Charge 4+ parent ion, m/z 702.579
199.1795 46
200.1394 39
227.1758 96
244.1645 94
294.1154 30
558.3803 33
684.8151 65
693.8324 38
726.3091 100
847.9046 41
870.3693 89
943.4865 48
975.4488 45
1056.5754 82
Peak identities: y2 = 244.1645; y6 = 726.3091; y8 = 870.3693; a2 = 200.1394
Suggested sequence: NIKNDTPIIGHYDVNNEGSGDM[+15.9949]YPK
Assignment confidence: weak, 60%
Observed mass: 2806.287 Da

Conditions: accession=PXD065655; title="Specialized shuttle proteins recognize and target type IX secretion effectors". Species of origin: Flavobacterium johnsoniae. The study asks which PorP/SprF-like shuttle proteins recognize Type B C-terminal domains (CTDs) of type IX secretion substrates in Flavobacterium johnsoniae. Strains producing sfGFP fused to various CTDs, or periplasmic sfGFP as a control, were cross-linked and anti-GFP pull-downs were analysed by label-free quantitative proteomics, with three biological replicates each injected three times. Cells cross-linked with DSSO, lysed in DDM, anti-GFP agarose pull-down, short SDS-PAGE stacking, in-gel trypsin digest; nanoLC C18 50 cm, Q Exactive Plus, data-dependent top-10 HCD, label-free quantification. Proteins were subjected to digestion with trypsin. The experiment used Q Exactive Plus as its mass spectrometer. These are deconvoluted peaks, so an ion of higher charge, the precursor included, can appear at its 1+ m/z.